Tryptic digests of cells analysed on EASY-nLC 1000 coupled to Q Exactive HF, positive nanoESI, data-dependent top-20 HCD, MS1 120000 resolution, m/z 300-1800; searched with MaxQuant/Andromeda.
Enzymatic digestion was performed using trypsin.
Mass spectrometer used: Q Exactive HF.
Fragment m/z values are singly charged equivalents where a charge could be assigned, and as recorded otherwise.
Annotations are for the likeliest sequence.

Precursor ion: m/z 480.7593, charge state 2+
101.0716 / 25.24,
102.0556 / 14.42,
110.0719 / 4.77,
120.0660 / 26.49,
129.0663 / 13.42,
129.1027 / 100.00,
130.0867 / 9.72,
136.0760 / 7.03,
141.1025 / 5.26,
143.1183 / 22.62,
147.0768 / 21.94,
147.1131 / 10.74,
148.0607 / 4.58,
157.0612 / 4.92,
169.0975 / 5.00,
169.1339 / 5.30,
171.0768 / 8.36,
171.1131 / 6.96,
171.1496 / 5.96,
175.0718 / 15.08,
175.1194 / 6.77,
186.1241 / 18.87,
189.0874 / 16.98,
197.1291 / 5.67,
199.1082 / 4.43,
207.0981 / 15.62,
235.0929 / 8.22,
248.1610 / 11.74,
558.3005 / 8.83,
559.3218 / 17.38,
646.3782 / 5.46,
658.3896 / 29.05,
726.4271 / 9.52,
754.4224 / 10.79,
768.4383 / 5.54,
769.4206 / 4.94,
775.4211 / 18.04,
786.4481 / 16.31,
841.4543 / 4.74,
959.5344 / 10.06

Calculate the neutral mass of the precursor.
Neutral mass = 2 × (m/z − 1.00728) = 959.504 Da.

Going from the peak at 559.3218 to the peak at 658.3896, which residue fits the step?
The gap equals 99.0678 and corresponds to valine (V), which has a residue mass of 99.0684.

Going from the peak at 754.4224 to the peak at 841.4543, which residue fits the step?
That is a gap of 87.0319, so it matches serine (S) (residue mass 87.0320).

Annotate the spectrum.
120.0660 -> y1 +T; 207.0981 -> y2 +S; 559.3218 -> y5 +RPV; 658.3896 -> y6 +V; 786.4481 -> y7 +Q; 175.0718 -> b2 +SS; 558.3005 -> b5 +QVR; 754.4224 -> b7 +PV; 841.4543 -> b8 +S; 102.0556 -> y1-H2O; 189.0874 -> y2-H2O; 768.4383 -> y7-H2O; 769.4206 -> y7-NH3; 157.0612 -> b2-H2O; 147.0768 -> a2; 726.4271 -> a7; 101.0716 -> immonium Q

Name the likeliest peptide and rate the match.
1. SSQVRPVST	0.99

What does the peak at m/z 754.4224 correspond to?
You are looking at b7 at m/z 754.4224, which corresponds to the first 7 residues (SSQVRPV), charge 1+.

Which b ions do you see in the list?
b2, b5, b7 and b8.